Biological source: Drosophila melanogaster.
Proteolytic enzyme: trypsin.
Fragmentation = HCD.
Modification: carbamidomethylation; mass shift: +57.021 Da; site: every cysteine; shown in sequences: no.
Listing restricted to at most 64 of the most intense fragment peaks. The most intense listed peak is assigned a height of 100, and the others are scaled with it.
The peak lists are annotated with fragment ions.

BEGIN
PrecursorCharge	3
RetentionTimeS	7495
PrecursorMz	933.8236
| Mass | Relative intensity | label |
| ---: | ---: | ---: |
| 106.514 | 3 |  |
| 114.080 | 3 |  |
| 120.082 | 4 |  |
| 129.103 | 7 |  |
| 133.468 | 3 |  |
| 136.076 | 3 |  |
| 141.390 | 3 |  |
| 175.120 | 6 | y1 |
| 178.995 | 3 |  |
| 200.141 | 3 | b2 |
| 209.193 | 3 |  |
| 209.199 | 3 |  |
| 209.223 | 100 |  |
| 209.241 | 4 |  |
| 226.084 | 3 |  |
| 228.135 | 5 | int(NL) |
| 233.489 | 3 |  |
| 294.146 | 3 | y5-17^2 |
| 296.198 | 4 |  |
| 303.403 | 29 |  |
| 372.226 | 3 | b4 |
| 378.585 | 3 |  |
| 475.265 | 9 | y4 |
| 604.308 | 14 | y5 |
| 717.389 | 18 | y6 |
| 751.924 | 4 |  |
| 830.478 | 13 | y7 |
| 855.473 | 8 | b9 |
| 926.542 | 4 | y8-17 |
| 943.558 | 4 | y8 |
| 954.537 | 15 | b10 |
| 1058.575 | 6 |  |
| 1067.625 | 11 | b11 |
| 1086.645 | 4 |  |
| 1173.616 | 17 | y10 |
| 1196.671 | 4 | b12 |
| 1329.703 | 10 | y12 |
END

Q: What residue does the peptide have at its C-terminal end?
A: R (arginine).

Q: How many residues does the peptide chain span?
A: It has 26 residues.

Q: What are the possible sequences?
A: KAATNLGAQVIENCGVDDLLLEQTAR
Reliability: 99%
Not ruled out: -

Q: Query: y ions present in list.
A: y1, y4, y5, y6, y7, y8, y10 and y12.

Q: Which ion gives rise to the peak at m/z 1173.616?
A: m/z 1173.616 is due to y10, that is, the last 10 residues (DDLLLEQTAR), charge 1+.